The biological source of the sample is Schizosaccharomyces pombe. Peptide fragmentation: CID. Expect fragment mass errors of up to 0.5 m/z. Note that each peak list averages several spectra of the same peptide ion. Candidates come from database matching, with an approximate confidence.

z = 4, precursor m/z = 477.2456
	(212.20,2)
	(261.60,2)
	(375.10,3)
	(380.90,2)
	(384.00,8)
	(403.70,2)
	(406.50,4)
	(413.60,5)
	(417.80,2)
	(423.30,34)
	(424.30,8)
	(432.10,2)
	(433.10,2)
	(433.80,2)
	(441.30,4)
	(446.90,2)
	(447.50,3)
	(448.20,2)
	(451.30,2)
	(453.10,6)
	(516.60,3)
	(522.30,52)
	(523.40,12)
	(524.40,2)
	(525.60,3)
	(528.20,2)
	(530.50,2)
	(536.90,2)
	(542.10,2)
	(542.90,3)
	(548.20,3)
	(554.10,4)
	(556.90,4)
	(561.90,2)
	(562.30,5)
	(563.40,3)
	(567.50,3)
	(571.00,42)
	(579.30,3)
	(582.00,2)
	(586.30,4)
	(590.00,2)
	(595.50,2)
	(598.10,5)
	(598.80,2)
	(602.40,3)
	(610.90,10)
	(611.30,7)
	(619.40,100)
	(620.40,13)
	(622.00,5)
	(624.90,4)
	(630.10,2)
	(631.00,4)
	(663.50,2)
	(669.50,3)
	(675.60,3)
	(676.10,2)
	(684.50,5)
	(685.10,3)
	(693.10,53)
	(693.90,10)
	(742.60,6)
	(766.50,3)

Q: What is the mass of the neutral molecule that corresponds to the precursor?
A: Applying (m/z − 1.00728) × 4 yields 1904.953 Da.

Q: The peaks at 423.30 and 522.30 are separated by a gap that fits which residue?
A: Between the peaks lies a gap of 99.00, matching valine (V), for which the residue mass is 99.07.

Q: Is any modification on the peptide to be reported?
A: No, none to report.

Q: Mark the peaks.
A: 384.00 y6²⁺ | 423.30 y3 | 424.30 y3 13C | 522.30 y4 | 523.40 y4 13C | 571.00 b10²⁺ | 619.40 b11²⁺ | 669.50 y5 | 693.10 b12²⁺ | 766.50 y6

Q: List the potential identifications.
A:
- NGGNRFHELDPFVYIK, probability 99%

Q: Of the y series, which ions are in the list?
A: y3, y4, y5 and y6.

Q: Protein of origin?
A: Multisite-specific tRNA:(cytosine-C(5))-methyltransferase trm4a (trm4a, Q9HGQ2), residues 471 to 486.

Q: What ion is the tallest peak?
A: That peak, m/z 619.40, is b11²⁺: the first 11 residues (NGGNRFHELDP), charge 2+.